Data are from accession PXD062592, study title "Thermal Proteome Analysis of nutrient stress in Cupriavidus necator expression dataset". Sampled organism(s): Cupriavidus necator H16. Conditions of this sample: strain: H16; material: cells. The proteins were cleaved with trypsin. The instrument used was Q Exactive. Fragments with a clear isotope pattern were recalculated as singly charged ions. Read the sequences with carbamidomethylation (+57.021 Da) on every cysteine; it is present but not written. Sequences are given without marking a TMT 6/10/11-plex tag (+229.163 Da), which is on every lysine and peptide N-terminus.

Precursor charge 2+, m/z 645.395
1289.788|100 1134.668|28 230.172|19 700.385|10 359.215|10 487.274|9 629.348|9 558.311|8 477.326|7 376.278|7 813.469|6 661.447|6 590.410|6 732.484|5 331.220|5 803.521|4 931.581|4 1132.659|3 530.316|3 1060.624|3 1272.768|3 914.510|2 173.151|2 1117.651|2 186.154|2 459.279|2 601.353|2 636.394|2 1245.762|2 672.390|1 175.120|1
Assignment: EQAAALTK
Probability correct: 0.99
PTMs: only the fixed ones
Molecular formula: C51[13C]8H102N12[15N]2O17
Share of listed intensity explained: 82%
Organism: Cupriavidus necator
Precursor neutral mass: 1288.775 Da
Order not fixed by the main ion series: none
Fragment assignments:
1289.788  precursor
230.172  intact tag
700.385  b5
359.215  b1
487.274  b2
629.348  b4
558.311  b3
477.326  y2
376.278  y1
813.469  b6
661.447  y4
590.410  y3
732.484  y5
803.521  y6
931.581  y7
530.316  a3
914.510  b7
459.279  a2
601.353  a4
636.394  precursor-H2O^2
672.390  a5